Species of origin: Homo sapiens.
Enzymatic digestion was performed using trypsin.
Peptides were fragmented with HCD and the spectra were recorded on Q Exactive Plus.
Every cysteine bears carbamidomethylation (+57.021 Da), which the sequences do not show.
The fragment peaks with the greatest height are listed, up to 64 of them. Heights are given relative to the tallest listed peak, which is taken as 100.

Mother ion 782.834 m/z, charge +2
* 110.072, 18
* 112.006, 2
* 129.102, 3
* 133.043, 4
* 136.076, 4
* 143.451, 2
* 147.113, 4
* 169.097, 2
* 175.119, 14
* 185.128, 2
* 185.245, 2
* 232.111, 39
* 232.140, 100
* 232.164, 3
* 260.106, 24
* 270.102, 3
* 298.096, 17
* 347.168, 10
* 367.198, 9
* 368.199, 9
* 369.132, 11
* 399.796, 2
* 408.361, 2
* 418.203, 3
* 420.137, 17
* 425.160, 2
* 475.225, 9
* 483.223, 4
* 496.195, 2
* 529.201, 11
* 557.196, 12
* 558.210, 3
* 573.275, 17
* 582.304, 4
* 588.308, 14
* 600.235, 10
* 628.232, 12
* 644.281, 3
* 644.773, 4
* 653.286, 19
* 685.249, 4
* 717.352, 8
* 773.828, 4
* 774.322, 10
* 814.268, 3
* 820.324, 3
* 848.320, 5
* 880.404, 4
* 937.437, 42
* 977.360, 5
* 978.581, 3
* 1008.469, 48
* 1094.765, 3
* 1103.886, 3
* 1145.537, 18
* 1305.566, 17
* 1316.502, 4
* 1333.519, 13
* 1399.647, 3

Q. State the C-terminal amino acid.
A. Arginine (R).

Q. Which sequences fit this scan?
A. CVCHAGYELGADGR
Certainty: very high, 99%

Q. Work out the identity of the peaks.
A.
imm H: 110.072
a1: 133.043
imm Y: 136.076
y1: 175.119
a2: 232.111
y2: 232.140
b2: 260.106
int. CH-CO: 270.102
int. CH: 298.096
y3: 347.168
int. CHA: 369.132
y4: 418.203
b3: 420.137
y5: 475.225
a4: 529.201
b4: 557.196
y11²⁺: 573.275
y6: 588.308
a5: 600.235
b5: 628.232
y12-H2O²⁺: 644.281
y12-NH3²⁺: 644.773
y12²⁺: 653.286
b6: 685.249
y7: 717.352
prec-H2O²⁺: 773.828
prec-NH3²⁺: 774.322
a7: 820.324
b7: 848.320
y9: 937.437
b8: 977.360
y10: 1008.469
y11: 1145.537
y12: 1305.566
b12: 1333.519

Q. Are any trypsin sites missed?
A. No, none.

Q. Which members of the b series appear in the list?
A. b2, b3, b4, b5, b6, b7, b8 and b12.